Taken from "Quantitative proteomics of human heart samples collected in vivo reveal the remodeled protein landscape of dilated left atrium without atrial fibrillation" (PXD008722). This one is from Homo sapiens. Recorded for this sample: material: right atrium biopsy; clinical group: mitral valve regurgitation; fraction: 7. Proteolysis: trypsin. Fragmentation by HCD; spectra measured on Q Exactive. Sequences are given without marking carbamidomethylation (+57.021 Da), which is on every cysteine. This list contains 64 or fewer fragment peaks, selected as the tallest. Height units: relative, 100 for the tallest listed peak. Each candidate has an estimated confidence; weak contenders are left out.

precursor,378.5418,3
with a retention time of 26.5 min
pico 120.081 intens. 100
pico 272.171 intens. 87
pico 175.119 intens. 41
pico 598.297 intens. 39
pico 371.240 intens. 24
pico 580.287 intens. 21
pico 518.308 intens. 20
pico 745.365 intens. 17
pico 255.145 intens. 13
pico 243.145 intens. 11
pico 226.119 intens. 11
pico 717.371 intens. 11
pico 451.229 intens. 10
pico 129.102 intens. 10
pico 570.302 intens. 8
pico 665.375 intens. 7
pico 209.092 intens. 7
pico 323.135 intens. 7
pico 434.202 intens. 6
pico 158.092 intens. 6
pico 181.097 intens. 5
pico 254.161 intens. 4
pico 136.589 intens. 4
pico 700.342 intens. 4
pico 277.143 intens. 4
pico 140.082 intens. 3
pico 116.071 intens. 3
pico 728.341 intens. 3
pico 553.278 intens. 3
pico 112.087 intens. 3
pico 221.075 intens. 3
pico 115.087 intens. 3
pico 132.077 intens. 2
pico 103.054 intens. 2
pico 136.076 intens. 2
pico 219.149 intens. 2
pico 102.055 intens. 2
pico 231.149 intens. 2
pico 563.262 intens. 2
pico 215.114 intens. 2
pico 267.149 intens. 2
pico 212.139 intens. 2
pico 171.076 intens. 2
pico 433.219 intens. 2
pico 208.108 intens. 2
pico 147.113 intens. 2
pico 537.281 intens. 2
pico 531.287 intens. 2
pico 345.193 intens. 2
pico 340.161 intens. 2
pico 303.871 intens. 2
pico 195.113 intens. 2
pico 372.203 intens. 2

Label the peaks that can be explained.
175.12 y1 +R | 272.17 y2 +P | 136.59 y2 2+ | 371.24 y3 +V | 518.31 y4 +F | 665.38 y5 +F | 158.09 y1-NH3 | 254.16 y2-H2O | 255.15 y2-NH3 | 209.09 b2-H2O | 323.14 b3-H2O | 451.23 b4-H2O | 226.12 b4-H2O 2+ | 598.30 b5-H2O | 745.37 b6-H2O | 102.06 a1 | 243.15 int(NK) | 537.28 int(NKFF) | 112.09 imm. R-NH3 | 120.08 imm. F

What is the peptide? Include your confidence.
EPNKFFVPR (confidence 99%)

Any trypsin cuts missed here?
1, located after K4.

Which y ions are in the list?
y1, y2, y3, y4 and y5.

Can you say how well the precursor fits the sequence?
The calculated m/z comes out at 378.5416, for an error of +0.6 ppm.

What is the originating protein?
Glycogen phosphorylase, muscle form (PYGM, P11217), residues 594 to 602.